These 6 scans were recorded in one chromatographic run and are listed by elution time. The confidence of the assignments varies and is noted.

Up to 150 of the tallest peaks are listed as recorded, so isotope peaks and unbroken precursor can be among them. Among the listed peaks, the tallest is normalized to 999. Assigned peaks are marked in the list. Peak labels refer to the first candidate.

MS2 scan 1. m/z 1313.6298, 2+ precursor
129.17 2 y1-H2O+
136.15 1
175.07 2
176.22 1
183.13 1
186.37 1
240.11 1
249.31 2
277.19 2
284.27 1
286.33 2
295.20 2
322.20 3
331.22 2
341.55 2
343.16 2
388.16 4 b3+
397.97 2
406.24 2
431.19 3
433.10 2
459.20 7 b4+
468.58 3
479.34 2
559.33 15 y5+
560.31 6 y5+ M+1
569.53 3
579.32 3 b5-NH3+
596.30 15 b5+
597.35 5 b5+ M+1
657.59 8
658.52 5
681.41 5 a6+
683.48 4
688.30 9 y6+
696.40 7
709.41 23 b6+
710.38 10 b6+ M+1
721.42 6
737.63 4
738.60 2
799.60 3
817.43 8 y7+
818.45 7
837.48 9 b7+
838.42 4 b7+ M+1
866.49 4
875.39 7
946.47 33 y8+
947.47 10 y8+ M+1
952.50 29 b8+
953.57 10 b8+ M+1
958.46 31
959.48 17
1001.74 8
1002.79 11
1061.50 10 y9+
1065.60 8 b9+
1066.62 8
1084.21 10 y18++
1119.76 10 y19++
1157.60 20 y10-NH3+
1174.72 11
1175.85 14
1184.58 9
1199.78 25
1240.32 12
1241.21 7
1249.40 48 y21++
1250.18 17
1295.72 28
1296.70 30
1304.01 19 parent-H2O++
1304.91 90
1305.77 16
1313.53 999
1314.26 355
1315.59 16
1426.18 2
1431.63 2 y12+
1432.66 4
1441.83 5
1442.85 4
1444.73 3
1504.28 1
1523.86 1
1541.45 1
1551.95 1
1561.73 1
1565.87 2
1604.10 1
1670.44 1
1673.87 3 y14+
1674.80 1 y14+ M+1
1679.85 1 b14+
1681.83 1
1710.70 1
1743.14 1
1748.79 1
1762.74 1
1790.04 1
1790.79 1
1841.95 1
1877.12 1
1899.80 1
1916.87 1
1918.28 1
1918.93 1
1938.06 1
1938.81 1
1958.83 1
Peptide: KMQAHIQDLEEQLDEEEGARQK isolated at M+1
Assignment confidence: likely

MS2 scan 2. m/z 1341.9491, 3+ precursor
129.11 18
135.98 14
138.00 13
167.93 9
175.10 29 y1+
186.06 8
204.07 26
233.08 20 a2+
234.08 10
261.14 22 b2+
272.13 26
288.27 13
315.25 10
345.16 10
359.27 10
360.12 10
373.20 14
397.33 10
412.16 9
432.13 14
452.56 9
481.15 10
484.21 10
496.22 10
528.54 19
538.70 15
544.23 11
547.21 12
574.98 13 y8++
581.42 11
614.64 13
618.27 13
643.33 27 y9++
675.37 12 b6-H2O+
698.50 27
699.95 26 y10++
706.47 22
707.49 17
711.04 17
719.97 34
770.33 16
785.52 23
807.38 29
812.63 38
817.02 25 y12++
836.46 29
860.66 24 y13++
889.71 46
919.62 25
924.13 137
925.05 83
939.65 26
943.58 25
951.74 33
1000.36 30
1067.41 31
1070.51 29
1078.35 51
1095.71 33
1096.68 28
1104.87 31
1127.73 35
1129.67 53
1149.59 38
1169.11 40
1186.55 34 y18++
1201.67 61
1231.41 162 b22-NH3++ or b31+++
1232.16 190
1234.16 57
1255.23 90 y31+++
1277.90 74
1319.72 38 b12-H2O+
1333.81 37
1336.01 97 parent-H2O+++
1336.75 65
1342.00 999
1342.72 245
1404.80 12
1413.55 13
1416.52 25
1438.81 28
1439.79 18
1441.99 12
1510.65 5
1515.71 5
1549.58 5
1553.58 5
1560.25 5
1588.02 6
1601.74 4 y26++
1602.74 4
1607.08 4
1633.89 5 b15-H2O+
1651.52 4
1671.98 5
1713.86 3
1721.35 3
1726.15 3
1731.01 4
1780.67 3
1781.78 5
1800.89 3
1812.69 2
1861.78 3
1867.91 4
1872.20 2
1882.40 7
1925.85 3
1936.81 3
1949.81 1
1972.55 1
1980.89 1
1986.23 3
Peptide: LFTTTEQDEQGSKVSDFFDQSSFLHNEMEWQRR isolated at M+1
Assignment confidence: toss-up
Other contenders: LFTTTEQDEQGSKVSDFFDQ[Deamidated]SSFLHNEMEWQRR [long shot]

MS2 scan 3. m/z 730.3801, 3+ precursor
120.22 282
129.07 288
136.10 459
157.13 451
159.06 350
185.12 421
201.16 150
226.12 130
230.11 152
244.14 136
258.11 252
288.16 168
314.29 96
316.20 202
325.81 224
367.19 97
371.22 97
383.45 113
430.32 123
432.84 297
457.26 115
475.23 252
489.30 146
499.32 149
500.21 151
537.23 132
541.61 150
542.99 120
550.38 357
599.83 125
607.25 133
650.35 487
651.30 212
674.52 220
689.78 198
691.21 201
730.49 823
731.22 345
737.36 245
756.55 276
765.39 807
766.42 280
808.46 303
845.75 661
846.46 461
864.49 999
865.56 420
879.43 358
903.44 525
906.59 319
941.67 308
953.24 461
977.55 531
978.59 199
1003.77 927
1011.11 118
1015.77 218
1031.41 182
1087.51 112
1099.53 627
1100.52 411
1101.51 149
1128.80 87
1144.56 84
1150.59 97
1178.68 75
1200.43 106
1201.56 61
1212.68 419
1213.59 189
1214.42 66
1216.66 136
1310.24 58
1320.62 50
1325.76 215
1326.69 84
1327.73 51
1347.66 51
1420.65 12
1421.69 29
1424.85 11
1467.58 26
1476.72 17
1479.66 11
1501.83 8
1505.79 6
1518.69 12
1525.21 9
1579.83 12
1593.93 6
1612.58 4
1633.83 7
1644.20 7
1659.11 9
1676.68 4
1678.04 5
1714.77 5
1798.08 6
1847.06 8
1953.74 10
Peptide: unassigned

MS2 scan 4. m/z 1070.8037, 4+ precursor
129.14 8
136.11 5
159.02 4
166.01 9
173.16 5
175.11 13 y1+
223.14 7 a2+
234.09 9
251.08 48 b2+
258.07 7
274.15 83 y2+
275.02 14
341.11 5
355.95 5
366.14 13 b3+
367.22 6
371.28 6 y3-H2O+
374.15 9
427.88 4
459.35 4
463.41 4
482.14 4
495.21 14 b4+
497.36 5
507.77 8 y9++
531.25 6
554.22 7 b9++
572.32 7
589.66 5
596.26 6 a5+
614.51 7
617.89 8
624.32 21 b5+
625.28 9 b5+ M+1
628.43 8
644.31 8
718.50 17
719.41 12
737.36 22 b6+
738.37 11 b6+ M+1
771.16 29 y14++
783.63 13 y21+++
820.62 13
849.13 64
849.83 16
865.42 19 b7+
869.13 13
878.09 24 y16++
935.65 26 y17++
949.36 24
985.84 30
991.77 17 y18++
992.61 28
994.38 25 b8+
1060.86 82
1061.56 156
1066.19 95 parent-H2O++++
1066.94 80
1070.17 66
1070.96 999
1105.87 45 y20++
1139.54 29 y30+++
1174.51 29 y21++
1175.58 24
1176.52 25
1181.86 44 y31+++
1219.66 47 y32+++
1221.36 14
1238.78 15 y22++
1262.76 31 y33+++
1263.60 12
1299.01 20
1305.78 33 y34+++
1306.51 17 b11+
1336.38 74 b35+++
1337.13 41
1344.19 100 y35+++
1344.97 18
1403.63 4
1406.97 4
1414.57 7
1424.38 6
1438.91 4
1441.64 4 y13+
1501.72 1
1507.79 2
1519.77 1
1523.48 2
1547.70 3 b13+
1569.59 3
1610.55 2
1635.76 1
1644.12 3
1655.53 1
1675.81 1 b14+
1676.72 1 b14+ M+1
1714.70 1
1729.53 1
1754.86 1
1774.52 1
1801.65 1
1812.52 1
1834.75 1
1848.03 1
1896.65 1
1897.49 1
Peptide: LHDEEIQELQAQIQEQHVQ[Deamidated]IDVDVSKPDLTAALRDVR
Assignment confidence: long shot
Other contenders: LHDEEIQELQAQIQEQHVQIDVDVSKPDLTAALRDVR isolated at M+1 [long shot]; LHDEEIQELQAQIQEQ[Deamidated]HVQIDVDVSKPDLTAALRDVR [long shot]; LHDEEIQELQAQ[Deamidated]IQEQHVQIDVDVSKPDLTAALRDVR [long shot]

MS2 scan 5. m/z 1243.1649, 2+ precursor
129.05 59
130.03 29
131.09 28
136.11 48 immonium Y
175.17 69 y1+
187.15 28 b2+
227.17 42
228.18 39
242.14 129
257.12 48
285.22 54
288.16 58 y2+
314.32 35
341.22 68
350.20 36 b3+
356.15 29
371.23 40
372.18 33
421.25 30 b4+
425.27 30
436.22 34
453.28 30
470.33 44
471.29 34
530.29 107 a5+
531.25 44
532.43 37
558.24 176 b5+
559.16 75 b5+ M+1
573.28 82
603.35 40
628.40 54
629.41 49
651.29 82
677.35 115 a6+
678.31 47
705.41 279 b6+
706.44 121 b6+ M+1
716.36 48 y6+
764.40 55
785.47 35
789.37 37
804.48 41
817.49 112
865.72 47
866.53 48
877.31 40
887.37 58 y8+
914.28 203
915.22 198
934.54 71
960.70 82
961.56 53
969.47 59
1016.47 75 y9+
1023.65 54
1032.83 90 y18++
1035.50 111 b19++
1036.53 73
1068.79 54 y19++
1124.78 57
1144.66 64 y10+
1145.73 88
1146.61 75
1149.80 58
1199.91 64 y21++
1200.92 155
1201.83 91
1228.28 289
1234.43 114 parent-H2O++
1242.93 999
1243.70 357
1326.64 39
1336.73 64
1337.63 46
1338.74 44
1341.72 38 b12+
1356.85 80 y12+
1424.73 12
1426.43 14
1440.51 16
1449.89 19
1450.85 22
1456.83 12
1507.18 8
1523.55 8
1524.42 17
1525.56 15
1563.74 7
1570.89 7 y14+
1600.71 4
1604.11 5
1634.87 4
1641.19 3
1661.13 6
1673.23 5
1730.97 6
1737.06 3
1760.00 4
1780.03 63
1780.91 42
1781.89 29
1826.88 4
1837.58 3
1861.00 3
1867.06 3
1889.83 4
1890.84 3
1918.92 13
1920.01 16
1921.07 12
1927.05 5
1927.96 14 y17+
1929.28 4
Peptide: SVYAHFPIN[Deamidated]VVIQENGSLVEIR
Assignment confidence: toss-up

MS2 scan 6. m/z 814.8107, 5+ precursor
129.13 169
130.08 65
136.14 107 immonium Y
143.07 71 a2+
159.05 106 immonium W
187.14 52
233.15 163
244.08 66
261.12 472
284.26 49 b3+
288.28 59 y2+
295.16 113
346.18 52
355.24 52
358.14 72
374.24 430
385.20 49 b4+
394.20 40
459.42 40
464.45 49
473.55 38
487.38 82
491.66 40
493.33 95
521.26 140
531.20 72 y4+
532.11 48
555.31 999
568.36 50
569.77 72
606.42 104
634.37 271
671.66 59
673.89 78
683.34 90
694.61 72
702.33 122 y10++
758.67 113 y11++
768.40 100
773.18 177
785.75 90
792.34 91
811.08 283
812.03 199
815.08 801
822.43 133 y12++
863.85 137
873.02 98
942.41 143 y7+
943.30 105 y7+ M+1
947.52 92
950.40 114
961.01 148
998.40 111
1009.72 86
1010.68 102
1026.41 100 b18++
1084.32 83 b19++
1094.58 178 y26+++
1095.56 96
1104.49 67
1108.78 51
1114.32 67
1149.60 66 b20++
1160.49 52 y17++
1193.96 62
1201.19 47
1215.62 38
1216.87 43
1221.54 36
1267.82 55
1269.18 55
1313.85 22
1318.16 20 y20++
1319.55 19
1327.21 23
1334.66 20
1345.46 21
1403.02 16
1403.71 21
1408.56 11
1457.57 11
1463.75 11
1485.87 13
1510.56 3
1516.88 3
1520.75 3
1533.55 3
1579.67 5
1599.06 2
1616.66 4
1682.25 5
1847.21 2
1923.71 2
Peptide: GILTLKYPIEHGIVTN[Deamidated]WDDMEKIWHHTFYNELR
Assignment confidence: toss-up

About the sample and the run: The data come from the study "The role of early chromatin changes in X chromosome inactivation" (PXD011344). The sample material stems from Mus musculus. Sample conditions: strain: TX1072 female embryonic stem cell line or derived clone; material: embryonic stem cell nuclear extract; extract: anti-FLAG immunoprecipitation, on-bead digest. The digest was prepared with trypsin. Setup: Orbitrap Fusion, HCD. Fragments were measured at unit resolution, so match them within 0.5 m/z.